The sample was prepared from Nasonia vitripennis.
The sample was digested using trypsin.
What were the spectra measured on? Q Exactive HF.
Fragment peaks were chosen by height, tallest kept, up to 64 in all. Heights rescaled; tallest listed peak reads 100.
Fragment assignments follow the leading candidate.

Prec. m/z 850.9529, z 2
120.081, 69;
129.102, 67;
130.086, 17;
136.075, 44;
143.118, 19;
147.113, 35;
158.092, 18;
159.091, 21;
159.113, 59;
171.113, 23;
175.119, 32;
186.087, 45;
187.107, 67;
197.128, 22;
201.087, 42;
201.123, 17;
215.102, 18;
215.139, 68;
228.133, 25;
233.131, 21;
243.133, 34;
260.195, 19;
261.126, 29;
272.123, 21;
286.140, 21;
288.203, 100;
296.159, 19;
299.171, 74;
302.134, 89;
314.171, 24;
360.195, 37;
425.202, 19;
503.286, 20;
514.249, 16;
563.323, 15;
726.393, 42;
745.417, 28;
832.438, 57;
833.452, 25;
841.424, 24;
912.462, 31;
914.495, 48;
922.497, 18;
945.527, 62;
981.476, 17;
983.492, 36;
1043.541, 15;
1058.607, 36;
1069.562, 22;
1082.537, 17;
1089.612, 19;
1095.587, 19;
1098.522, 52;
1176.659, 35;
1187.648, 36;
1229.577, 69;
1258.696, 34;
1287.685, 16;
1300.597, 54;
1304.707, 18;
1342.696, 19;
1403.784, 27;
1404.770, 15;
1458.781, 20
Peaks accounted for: 147.113: y_1 +K, 260.195: y_2 +I, 503.286: y_4 +NE, 745.417: y_6 +EL, 832.438: y_7 +S, 945.527: y_8 +L, 1058.607: y_9 +I, 1187.648: y_10 +E, 1258.696: y_11 +A, 1458.781: y_13 +AE, 243.133: b_2 +EI, 314.171: b_3 +A, 514.249: b_5 +EA, 129.102: y_1-H2O, 130.086: y_1-NH3, 296.159: b_3-H2O, 425.202: b_4-H2O, 215.139: a_2, 272.123: internal AEA
Peptide: EIAEAEILSELNEIK
Confidence: firm
Mods: none
Calculated monoisotopic mass: 1699.8880 Da
Matched intensity: 29%
Stretches of unproven order: E1-I2, E10-L11, N12-E13